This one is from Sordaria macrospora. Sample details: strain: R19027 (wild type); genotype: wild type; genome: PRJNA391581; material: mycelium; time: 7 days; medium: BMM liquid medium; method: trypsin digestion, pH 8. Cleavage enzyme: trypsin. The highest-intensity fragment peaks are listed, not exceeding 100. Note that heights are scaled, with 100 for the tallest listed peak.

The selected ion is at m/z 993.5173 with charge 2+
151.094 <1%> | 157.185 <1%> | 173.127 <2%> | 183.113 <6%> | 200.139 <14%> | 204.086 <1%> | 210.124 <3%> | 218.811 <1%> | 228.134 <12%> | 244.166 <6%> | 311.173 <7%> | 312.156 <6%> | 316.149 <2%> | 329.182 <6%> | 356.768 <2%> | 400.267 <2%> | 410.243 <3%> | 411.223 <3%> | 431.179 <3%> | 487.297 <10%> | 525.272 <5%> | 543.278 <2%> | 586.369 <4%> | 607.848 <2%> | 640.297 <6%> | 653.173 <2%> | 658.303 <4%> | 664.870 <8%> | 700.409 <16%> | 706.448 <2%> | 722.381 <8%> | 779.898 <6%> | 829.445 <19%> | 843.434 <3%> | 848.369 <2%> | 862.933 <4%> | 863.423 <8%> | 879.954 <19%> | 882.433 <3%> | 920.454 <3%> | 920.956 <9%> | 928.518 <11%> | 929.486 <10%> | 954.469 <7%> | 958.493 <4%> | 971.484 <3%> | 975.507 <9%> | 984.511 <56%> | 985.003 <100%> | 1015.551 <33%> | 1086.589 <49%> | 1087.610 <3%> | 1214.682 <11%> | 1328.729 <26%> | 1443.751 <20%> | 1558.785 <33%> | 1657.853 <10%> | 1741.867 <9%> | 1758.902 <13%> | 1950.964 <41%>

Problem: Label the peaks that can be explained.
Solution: a2 at 200.139, b2-H2O at 210.124, b2 at 228.134, y2 at 244.166, b3-H2O at 311.173, b3-NH3 at 312.156, TVD internal at 316.149, b3 at 329.182, y3 at 400.267, b4-H2O at 410.243, b4-NH3 at 411.223, TVDD internal at 431.179, y4 at 487.297, b5-H2O at 525.272, b5 at 543.278, y5 at 586.369, y11²⁺ at 607.848, b6-H2O at 640.297, b6 at 658.303, y12²⁺ at 664.870, y6 at 700.409, y13²⁺ at 722.381, y14²⁺ at 779.898, y7 at 829.445, b16-H2O²⁺ at 862.933, b16-NH3²⁺ at 863.423, y16²⁺ at 879.954, b8-H2O at 882.433, b17²⁺ at 920.454, y8 at 928.518, y17²⁺ at 929.486, b9 at 971.484, p-H2O²⁺ at 984.511, p-NH3²⁺ at 985.003, y9 at 1015.551, y10 at 1086.589, y11 at 1214.682, y12 at 1328.729, y13 at 1443.751, y14 at 1558.785, y15 at 1657.853, y16-NH3 at 1741.867, y16 at 1758.902

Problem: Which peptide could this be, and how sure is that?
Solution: QVTVDDNKASVENVSRPK
Match probability: 99%

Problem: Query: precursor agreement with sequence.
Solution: The error is +1.1 ppm relative to the theoretical m/z of 993.5162.

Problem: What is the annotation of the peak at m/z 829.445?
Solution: m/z 829.445 is assigned as y7, that is, the last 7 residues (ENVSRPK), charge 1+.

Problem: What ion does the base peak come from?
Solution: That peak, m/z 985.003, is p-NH3²⁺: the whole peptide after loss of ammonia.